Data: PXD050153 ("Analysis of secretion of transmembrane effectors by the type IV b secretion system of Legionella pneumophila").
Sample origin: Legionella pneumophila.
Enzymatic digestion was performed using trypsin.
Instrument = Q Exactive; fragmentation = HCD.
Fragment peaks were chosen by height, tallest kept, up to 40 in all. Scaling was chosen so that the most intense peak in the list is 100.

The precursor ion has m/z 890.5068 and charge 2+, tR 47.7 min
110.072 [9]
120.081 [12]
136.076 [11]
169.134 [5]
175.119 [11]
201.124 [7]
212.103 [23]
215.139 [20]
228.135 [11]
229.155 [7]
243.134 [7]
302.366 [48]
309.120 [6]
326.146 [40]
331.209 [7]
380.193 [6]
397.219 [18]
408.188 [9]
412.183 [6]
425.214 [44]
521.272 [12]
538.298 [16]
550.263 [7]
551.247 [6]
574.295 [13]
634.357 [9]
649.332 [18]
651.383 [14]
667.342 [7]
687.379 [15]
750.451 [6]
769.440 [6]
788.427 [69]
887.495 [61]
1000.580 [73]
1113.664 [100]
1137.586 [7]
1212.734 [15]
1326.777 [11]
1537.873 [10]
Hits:
1. ELPNNVLLVTLNEGVR - secure
Formula: C78H134N22O25
Calculated monoisotopic mass: 1778.9890 Da
Bonds covered: 11 of 15
Protein match: AMP-binding protein (JBJ86_05145, A0AAN5T098)
Location: 462-477
Taxon: Legionella pneumophila
Neutral mass: 1778.999 Da
Order taken from the database: E1-L2, P3-N4, N12-E13, G14-V15
Annotated peaks:
110.072 [9] n/a
120.081 [12] n/a
136.076 [11] n/a
169.134 [5] n/a
175.119 [11] y1
201.124 [7] int(VT)
212.103 [23] int(PN)
215.139 [20] a2
228.135 [11] int(LN)
229.155 [7] n/a
243.134 [7] b2
302.366 [48] n/a
309.120 [6] n/a
326.146 [40] int(PNN)
331.209 [7] y3
380.193 [6] n/a
397.219 [18] n/a
408.188 [9] n/a
412.183 [6] n/a
425.214 [44] int(PNNV)
521.272 [12] n/a
538.298 [16] int(PNNVL)
550.263 [7] b5-H2O
551.247 [6] b5-NH3
574.295 [13] y5
634.357 [9] n/a
649.332 [18] b6-H2O
651.383 [14] int(PNNVLL)
667.342 [7] b6
687.379 [15] y6
750.451 [6] n/a
769.440 [6] y14^2
788.427 [69] y7
887.495 [61] y8
1000.580 [73] y9
1113.664 [100] y10
1137.586 [7] n/a
1212.734 [15] y11
1326.777 [11] y12
1537.873 [10] y14